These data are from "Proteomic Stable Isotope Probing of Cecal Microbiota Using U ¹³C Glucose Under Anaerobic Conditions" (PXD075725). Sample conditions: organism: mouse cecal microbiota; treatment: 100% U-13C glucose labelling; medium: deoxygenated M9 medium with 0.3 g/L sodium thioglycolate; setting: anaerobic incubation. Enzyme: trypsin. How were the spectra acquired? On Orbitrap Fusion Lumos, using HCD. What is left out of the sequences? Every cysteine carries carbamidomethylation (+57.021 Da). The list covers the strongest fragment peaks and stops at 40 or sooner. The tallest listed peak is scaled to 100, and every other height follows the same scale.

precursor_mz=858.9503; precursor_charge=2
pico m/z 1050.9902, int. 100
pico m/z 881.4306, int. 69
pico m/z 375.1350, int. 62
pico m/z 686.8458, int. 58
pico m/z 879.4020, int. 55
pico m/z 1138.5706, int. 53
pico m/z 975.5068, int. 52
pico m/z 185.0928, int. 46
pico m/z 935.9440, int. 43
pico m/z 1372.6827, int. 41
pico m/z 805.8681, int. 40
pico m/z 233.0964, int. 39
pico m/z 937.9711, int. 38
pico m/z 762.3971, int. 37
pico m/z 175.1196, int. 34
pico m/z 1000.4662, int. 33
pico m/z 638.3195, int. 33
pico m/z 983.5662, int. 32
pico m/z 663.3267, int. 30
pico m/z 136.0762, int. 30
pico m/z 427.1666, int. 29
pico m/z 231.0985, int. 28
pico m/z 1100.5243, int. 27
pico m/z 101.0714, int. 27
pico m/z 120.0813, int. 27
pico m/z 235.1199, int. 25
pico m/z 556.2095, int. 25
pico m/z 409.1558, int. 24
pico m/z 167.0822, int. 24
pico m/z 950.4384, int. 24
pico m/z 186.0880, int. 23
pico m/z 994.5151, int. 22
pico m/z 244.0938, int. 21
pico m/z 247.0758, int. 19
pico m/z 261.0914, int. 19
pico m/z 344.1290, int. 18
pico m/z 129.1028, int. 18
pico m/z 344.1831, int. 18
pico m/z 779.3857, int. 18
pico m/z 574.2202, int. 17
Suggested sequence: ANITGIDLSAGMLDVAR [0.55]; alternatively AEGVDLRNDKMALQR at M+1 [0.10]
Peaks accounted for (best match): 175.1196 = y1 | 186.0880 = b2 | 1372.6827 = b14